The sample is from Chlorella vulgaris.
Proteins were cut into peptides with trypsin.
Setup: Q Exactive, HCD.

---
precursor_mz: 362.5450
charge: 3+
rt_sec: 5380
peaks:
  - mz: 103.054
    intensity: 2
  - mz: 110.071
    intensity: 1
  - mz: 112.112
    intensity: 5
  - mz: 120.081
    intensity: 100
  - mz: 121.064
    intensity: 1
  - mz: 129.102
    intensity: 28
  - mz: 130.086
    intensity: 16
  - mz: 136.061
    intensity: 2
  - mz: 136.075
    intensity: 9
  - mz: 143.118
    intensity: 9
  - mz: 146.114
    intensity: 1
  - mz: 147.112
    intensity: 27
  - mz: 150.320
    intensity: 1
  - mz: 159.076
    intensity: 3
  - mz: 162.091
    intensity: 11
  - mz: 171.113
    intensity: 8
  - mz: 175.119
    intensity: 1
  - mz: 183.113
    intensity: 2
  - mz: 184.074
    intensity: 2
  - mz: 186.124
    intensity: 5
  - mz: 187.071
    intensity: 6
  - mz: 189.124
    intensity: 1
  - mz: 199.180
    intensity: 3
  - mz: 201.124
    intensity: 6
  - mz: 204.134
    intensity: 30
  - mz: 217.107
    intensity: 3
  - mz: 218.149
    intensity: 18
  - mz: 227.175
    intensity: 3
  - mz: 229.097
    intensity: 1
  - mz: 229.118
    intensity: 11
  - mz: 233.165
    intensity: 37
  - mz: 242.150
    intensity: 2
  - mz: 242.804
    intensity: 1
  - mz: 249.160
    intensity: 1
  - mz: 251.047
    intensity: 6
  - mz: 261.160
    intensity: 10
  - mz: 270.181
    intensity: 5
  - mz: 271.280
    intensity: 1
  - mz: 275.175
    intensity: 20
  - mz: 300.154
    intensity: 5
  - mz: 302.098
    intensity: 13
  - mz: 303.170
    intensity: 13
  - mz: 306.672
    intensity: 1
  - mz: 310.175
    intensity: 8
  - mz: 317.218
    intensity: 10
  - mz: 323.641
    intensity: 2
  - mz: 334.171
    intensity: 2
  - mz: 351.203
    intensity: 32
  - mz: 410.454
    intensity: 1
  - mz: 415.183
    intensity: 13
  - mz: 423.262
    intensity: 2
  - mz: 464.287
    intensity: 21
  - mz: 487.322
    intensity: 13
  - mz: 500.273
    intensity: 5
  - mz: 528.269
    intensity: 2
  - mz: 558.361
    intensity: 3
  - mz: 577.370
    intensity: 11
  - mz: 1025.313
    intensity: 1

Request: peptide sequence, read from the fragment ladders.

Precursor: m/z 362.5450; charge: 3+; neutral mass: 1084.613 Da.

y ions read from the C-terminal end; the starting point is water plus a proton (19.018):
y1 147.112: +128.094 = K
y2 218.149: +71.037 = A
y3 317.218: +99.069 = V
y5 487.322: +170.104 = a gap that fits A + V, or G + L/I (order open)
y6 558.361: +71.039 = A
Between the last y ion and the whole peptide (MH+): 527.26 = unidentified residues

In the b series, reading runs from the N-terminus and begins at a proton (1.007):
b2 229.118: +228.111 = a gap that fits D + L/I, or E + V, or M + P (order open)
b3 300.154: +71.036 = A
b4 415.183: +115.029 = D
b5 528.269: +113.086 = L/I

So far the sequence reads {228.111}ADLA{170.104}VAK, with masses in place of the unread parts. I and L are not distinguished.

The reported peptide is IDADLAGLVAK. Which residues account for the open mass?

228.111: ID, 228.111 by calculation
170.104: GL, 170.106 by calculation
Total: 1084.613 Da calculated, 1084.613 Da from the precursor.

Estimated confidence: 0.99
Peak assignments:
| m/z | ion |
|---|---|
| 147.112 | y1 |
| 218.149 | y2 |
| 317.218 | y3 |
| 487.322 | y5 |
| 558.361 | y6 |
| 229.118 | b2 |
| 300.154 | b3 |
| 415.183 | b4 |
| 528.269 | b5 |
| 129.102 | y1-18 |
| 130.086 | y1-17 |
| 201.124 | a2 |
| 500.273 | a5 |
| 242.150 | LAG internal |
| 270.181 | GLV internal |
| 302.098 | DAD internal |